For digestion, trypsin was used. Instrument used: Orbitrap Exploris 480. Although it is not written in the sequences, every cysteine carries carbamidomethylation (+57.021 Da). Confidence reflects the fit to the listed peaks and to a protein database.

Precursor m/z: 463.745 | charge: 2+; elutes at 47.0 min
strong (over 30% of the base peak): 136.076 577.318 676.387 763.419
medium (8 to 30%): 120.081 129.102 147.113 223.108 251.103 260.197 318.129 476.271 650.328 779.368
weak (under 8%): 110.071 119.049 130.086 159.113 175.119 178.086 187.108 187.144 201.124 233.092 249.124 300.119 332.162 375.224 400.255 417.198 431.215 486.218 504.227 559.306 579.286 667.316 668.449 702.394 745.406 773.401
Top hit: YSVTTDLK (very strong, 99%)
Modifications: none; Molecular formula: C41H67N9O15; Matched intensity: 77%; Bonds covered: 7 of 7; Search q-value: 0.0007
Assigned peaks: y1-H2O+ at 129.102 | y1-NH3+ at 130.086 | imm(Y) at 136.076 | y1+ at 147.113 | int. SV-CO at 159.113 | int. SV at 187.108 | int. VT at 201.124 | a2+ at 223.108 | b2-H2O+ at 233.092 | b2+ at 251.103 | y2+ at 260.197 | int. TTD-H2O at 300.119 | int. TTD at 318.129 | b3-H2O+ at 332.162 | y3+ at 375.224 | int. VTTD at 417.198 | int. TTDL at 431.215 | y4+ at 476.271 | y5-H2O+ at 559.306 | y5+ at 577.318 | y6+ at 676.387 | y7-H2O+ at 745.406 | y7+ at 763.419